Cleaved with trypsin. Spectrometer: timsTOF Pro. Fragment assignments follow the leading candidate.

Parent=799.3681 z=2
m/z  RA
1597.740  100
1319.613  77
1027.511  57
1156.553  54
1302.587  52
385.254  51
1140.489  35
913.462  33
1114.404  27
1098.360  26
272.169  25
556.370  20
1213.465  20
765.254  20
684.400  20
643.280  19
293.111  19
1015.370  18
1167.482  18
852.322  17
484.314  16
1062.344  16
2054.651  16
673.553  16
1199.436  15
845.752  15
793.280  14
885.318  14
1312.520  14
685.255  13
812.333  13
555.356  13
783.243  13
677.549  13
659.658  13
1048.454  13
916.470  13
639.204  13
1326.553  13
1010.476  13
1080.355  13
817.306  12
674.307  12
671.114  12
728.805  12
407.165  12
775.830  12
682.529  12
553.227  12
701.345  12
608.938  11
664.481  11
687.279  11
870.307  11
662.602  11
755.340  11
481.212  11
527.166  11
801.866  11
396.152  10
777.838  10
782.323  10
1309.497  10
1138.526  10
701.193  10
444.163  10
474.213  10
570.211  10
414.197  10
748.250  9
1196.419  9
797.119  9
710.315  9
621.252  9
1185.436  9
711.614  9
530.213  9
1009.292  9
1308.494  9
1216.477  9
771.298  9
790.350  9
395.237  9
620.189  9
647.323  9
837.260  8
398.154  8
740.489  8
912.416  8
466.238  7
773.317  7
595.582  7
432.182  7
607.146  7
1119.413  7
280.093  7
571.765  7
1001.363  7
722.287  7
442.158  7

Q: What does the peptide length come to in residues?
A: Residue count: 13.

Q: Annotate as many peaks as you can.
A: 272.17 = y2, 385.25 = y3, 484.31 = y4, 555.36 = y5, 684.40 = y6, 913.46 = y8, 1027.51 = y9, 1156.55 = y10, 1319.61 = y11, 442.16 = b3, 685.26 = b5, 1114.40 = b9, 1213.47 = b10, 1326.55 = b11, 1010.48 = y9-NH3, 1138.53 = y10-H2O, 1302.59 = y11-NH3, 783.24 = b6-NH3, 1196.42 = b10-NH3, 1309.50 = b11-NH3, 790.35 = precursor-H2O++, 414.20 = NEAV internal

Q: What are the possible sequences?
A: DYYENDNEAVLPR
Assignment confidence: high

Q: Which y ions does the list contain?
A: y2, y3, y4, y5, y6, y8, y9, y10 and y11.

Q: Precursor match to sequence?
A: The m/z should be 799.3601 in theory, so the error is +10.0 ppm.

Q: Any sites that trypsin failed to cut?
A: No, none.